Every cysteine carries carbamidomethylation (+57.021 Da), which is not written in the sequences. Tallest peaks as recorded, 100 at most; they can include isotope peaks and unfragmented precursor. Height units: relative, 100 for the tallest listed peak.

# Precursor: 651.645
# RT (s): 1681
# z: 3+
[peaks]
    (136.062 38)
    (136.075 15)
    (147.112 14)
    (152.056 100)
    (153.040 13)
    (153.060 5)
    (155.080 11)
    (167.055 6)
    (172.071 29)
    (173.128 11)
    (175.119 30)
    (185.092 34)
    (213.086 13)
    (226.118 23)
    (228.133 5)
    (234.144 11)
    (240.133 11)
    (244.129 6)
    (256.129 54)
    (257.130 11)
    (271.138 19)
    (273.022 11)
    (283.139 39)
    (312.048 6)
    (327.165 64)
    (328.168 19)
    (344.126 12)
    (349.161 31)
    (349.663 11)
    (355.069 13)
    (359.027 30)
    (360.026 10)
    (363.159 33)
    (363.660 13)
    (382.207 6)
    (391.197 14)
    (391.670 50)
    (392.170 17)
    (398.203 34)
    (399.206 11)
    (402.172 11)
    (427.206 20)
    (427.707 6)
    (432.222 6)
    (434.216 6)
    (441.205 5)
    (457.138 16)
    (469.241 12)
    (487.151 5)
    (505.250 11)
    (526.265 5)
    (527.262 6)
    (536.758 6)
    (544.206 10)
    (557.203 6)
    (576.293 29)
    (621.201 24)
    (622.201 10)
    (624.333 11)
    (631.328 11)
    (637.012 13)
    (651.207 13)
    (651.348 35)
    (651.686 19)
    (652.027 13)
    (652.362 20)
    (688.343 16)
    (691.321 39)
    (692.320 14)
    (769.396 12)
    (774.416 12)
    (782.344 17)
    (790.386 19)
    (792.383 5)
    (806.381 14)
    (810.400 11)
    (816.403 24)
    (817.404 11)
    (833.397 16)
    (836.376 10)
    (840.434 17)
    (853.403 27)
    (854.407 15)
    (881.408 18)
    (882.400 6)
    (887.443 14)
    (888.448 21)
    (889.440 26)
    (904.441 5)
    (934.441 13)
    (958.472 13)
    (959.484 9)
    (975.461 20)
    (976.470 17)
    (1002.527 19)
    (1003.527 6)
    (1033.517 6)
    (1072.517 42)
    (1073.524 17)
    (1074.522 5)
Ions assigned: y1 +R 175.119; y4 +MAG 434.216; y5 +A 505.250; y6 +A 576.293; y7 +D 691.321; y8 +V 790.386; y10 +GQ 975.461; y11 +P 1072.517; y11 2+ 536.758; b3 +[Carbamyl]-SRD 402.172; b5 2+ +WH 363.159; b6 +G 782.344; b6 2+ 391.670; b7 +V 881.408; b7 2+ 441.205; a7 853.403; int(PGQ) 283.139; int(VPGQ) 382.207; b5 2+ 13C 363.660; b6 2+ 13C 392.170; y7 13C 692.320; a7 13C 854.407; y10 13C 976.470; y11 13C 1073.524; y11 13C2 1074.522
Peptide matches:
1. [Carbamyl]-SRDWHGVPGQVDAAMAGR	99%
Modified residues: carbamylation on the N-terminus
Chemical formula: C81H125N29O26S
Intensity explained: 29%
Species: Homo sapiens
Precursor neutral mass: 1951.913 Da

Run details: Organism: Homo sapiens. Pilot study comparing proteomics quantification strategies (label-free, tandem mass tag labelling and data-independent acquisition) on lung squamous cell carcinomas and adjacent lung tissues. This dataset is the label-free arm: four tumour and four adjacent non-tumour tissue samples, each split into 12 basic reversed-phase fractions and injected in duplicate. Fragmentation mode: HCD.